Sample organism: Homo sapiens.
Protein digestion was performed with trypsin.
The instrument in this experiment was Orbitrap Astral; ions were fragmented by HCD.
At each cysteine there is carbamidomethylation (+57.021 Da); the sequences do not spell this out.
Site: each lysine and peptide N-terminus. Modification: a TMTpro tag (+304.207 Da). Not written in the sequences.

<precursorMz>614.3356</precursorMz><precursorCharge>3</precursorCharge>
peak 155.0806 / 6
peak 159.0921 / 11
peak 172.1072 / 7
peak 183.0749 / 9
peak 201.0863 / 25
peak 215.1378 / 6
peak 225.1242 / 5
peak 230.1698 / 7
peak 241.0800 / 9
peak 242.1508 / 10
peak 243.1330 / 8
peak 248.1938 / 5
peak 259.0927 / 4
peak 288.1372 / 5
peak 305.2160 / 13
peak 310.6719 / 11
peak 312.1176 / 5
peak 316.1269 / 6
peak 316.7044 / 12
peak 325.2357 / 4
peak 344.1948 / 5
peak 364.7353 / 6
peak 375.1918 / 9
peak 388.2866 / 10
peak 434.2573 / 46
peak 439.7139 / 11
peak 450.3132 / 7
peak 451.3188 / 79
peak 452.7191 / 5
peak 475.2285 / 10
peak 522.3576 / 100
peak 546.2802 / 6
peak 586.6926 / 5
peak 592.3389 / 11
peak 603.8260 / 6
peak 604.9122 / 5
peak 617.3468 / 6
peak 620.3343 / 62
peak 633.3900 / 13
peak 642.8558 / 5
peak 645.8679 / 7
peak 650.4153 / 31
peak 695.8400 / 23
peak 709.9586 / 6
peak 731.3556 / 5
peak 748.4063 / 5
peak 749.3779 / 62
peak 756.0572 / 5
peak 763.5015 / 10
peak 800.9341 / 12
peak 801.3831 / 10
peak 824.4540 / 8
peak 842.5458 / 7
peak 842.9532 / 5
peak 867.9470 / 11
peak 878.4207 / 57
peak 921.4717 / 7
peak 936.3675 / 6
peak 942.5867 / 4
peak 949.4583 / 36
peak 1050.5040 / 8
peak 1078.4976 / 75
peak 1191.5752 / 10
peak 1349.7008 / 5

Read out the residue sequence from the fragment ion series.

With a charge of 3+, the precursor at m/z 614.3356 amounts to 1839.985 Da as a neutral molecule.

y series, read from the C-terminus, starting from water plus a proton (19.018):
y1 451.3188: +432.3010 = K(+304.21)
y2 522.3576: +71.0388 = A
y3 650.4153: +128.0577 = Q
y4 763.5015: +113.0862 = L/I
What remains between the final y ion and the whole peptide (MH+)? 1077.49 = an unread stretch

b series, N-terminal residue first, counted from a proton (1.007):
b1 434.2573: +433.2500 = E with the terminal +304.21
b2 620.3343: +186.0770 = W
b3 749.3779: +129.0436 = E
b4 878.4207: +129.0428 = E
b5 949.4583: +71.0376 = A
b6 1078.4976: +129.0393 = E
b7 1191.5752: +113.0776 = L/I
How far from the last b ion to MH+ minus water? 631.41 = an unread stretch

Peptide matched to the spectrum: EWEEAELQAK, computed mass 1839.986 Da. The ladders do not distinguish L from I.

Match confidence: 0.99
Labelled peaks: y1 451.3188; y2 522.3576; y3 650.4153; y4 763.5015; b1 434.2573; b2 620.3343; b3 749.3779; b4 878.4207; b5 949.4583; b6 1078.4976; b7 1191.5752; y3-NH3 633.3900; a2 592.3389; a6 1050.5040; internal-EA-H2O 183.0749; internal-EA 201.0863; internal-EL-CO 215.1378; internal-EL-H2O 225.1242; internal-EE-H2O 241.0800; internal-LQ 242.1508; internal-EL 243.1330; internal-EE 259.0927; internal-WE 316.1269; imm(W) 159.0921; tag ion 305.2160